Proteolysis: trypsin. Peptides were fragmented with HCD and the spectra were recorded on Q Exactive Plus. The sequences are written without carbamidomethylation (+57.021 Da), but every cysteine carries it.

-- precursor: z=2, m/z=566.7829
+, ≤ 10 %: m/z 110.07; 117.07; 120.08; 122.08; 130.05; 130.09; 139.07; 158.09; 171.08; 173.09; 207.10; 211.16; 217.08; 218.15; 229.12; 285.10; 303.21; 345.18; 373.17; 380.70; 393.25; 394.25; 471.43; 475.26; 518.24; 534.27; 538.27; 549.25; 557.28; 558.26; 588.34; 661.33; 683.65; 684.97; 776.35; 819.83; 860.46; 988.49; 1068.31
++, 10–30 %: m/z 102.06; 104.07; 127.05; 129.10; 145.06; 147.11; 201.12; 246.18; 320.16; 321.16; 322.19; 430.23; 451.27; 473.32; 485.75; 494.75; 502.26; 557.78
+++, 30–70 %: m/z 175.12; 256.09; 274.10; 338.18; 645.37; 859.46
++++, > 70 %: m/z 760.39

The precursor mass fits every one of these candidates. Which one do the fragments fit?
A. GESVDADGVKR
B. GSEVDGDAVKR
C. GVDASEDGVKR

Best fit: B
Match counts for b and y ions: 10 for A, 15 for B and 3 for C.

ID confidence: 99%
Ion assignments: 102.06 -> immonium E, 117.07 -> a_2+, 127.05 -> b_2-H2O+, 145.06 -> b_2+, 158.09 -> y_1-NH3+, 175.12 -> y_1+, 201.12 -> int(EV-CO), 217.08 -> int(SE), 229.12 -> int(EV), 256.09 -> b_3-H2O+, 274.10 -> b_3+, 303.21 -> y_2+, 345.18 -> a_4+, 373.17 -> b_4+, 380.70 -> y_7++, 430.23 -> y_8++, 473.32 -> y_4+, 485.75 -> y_9-H2O++, 494.75 -> y_9++, 538.27 -> y_10++, 557.78 -> parent-H2O++, 588.34 -> y_5+, 645.37 -> y_6+, 760.39 -> y_7+, 859.46 -> y_8+, 988.49 -> y_9+